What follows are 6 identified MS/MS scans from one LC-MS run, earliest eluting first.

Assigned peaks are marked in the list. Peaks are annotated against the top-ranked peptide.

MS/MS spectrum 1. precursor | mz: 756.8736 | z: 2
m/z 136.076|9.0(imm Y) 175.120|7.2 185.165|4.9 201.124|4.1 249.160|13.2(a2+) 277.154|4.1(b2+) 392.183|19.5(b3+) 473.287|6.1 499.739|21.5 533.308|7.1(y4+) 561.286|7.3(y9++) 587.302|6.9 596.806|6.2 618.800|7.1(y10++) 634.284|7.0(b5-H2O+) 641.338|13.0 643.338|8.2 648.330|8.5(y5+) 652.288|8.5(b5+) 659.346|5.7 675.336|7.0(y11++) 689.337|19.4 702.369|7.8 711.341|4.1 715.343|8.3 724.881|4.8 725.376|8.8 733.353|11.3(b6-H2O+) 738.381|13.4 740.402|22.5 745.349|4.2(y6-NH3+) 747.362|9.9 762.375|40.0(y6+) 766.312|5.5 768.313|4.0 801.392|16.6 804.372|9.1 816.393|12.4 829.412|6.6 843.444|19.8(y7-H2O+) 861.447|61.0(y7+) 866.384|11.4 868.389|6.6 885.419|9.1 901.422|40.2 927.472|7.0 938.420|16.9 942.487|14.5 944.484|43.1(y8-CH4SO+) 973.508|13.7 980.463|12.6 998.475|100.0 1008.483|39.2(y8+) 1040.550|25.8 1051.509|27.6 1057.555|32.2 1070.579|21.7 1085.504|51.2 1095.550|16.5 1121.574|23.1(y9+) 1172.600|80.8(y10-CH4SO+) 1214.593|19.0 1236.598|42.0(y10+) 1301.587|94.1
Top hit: YLDLM(ox)VNDETRK
Est. probability: 99%
Chemical formula: C64H105N17O23S; Taxon: Toxoplasma gondii; Order not shown by the fragments: E9-K12

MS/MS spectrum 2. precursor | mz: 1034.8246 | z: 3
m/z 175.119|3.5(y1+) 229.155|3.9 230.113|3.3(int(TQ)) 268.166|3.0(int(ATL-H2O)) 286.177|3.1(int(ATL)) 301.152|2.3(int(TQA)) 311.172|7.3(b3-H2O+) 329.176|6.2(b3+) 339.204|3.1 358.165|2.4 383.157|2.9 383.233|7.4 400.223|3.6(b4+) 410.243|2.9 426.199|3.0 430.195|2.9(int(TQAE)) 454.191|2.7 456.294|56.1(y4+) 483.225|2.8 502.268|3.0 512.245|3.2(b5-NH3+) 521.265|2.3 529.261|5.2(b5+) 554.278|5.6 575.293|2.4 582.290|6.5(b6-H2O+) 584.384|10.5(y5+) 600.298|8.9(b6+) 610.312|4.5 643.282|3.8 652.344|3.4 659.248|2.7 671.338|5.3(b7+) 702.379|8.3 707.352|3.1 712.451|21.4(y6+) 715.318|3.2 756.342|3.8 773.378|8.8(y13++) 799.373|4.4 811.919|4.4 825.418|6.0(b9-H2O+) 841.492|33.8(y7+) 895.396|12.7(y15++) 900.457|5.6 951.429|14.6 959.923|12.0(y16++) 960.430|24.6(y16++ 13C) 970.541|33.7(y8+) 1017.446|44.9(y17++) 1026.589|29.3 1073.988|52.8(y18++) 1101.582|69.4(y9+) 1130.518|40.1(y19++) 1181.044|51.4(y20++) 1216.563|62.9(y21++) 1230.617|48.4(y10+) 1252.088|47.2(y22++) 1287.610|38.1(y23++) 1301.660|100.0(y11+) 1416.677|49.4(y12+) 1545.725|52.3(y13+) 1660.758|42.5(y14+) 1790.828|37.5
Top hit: VTQAEAAATLLDEEDEDAEMEEQKPALR
Est. probability: 99%
Chemical formula: C128H208N34O53S; Taxon: Toxoplasma gondii; Order not shown by the fragments: V1-Q3, P25-L27

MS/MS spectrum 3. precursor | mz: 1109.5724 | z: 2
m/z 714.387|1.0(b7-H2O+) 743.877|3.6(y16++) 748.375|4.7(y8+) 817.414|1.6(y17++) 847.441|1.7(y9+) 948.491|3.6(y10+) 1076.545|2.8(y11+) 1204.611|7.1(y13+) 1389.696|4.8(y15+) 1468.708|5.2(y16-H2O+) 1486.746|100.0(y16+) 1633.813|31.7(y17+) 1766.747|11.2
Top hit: AETVALFPGQGAQTVGMGVASAR
Est. probability: 90%
Chemical formula: C95H156N28O31S; Taxon: Toxoplasma gondii; Order not shown by the fragments: A1-L6, G9-Q10, G11-A12, G16-R23

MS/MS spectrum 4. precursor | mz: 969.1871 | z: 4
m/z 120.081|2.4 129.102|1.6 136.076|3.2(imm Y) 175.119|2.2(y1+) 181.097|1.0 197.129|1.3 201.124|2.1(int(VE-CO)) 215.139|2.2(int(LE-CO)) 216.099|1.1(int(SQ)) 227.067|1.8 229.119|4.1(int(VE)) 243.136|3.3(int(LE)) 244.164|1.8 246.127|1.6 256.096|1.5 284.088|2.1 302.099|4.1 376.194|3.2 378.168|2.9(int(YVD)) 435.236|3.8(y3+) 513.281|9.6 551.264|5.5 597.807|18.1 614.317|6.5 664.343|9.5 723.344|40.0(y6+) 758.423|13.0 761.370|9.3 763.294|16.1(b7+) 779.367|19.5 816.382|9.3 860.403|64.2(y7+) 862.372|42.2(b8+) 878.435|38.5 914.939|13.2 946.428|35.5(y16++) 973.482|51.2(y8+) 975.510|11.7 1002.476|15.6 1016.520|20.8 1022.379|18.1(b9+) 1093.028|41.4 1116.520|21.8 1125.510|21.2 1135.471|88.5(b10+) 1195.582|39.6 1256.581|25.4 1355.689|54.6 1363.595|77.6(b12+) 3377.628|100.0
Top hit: KDDGSEMVC(cam)IVEYVDLESQEQAM(ox)DILHSNSPYR
Est. probability: 90%
Chemical formula: C162H253N43O61S3; Order not shown by the fragments: K1-M7, V11-E12, Y13-E17, S18-I25, S28-S30, P31-Y32

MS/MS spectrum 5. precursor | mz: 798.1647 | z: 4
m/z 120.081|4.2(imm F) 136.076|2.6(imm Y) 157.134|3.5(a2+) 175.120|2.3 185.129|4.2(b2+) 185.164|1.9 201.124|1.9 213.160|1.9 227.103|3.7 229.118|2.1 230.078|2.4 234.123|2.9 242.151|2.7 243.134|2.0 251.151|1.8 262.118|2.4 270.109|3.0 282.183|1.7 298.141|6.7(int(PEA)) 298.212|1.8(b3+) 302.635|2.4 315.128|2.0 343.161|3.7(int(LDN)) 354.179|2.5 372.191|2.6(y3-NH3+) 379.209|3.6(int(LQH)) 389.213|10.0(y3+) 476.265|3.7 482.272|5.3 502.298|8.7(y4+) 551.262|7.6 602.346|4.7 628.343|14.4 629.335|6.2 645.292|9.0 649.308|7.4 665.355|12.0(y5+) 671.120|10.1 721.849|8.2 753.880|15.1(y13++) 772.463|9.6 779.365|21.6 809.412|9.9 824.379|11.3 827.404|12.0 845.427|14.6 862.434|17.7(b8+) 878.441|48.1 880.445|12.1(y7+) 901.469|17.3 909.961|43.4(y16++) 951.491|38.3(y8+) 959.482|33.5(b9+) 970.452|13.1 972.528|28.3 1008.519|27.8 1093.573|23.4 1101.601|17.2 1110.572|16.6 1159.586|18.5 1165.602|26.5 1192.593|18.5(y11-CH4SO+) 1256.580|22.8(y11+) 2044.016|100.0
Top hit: AILDNFSTPEALVALQHLM(ox)SAANTYLNQK
Est. probability: 90%
Chemical formula: C141H225N37O45S; Order not shown by the fragments: A1-I2, D4-T8, E10-V13, A14-Q16, H17-L18, M19-A21, N23-T24, N27-K29

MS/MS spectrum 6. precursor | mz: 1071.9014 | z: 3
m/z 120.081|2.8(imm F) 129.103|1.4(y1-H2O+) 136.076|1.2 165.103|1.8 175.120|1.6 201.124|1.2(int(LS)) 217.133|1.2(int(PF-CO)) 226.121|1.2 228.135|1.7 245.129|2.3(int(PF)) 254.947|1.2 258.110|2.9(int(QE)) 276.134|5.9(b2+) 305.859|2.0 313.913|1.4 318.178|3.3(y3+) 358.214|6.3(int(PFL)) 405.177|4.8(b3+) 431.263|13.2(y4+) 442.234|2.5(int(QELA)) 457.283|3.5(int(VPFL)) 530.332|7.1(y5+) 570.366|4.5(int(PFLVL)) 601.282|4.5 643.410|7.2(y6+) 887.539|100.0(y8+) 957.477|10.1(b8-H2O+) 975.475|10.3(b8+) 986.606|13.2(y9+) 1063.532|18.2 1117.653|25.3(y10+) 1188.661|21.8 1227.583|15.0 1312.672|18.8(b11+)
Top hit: FQEAKEELSHLLETQELAMVPFLVLGNK
Est. probability: 90%
Chemical formula: C146H233N35O44S; Taxon: Toxoplasma gondii; Order not shown by the fragments: F1-Q2, A4-L8, S9-L11, L12-A18, P21-F22, G26-K28

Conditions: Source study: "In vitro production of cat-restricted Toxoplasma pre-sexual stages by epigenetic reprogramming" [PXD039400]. The study's record names Homo sapiens and Toxoplasma gondii RH. Recorded for this sample: strain: RH AP2XII-1 mAID / AP2XI-2 mAID; material: infected human foreskin fibroblast cells; genotype: AP2XII-1 and AP2XI-2 conditional double knockdown (auxin-inducible degron); treatment: indole-3-acetic acid (AP2 depletion); time: 48 h; medium: DMEM with 10% fetal bovine serum. The proteins were cleaved with trypsin. Acquisition instrument: Q Exactive HF.